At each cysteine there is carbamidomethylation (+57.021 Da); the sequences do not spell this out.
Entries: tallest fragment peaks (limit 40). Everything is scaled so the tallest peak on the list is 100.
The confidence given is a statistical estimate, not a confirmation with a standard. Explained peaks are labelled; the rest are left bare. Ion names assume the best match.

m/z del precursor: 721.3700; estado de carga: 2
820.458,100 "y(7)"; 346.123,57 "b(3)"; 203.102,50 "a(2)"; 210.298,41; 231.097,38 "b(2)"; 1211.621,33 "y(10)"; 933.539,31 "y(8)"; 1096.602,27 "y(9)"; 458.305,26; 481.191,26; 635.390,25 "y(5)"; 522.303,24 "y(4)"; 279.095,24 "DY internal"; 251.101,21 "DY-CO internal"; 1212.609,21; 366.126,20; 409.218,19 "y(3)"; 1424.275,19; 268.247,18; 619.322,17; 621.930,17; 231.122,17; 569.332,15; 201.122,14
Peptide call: TEDYINAIIAYR - very high
Modified residues: none; Formula: C65H100N16O21; Calculated monoisotopic mass: 1440.7249 Da; Mass error: +0.4 ppm; Matched intensity: 64%; Backbone bonds with an ion: 7 of 11; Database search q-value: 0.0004; Protein match: TPR repeat-containing protein SYNPCC7002_A0425 (SYNPCC7002_A0425, P19737); Measured neutral mass: 1440.725 Da

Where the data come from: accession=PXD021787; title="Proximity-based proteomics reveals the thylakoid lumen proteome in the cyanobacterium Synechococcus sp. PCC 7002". The study's record names Synechococcus sp. and Picosynechococcus sp. PCC 7002. The sample: strain: PCC 7002; material: cells; medium: A+ medium, 37 °C, continuous light; treatment: biotin-phenol 2.5 mM 30 min then H2O2 10 mM 1 min (APEX2 labelling); extract: streptavidin enrichment of biotinylated proteins, on-bead trypsin digest. Protein digestion was performed with trypsin. Instrument: Q Exactive HF-X. Processing: isotope clusters collapsed and converted to charge 1; other peaks left as measured.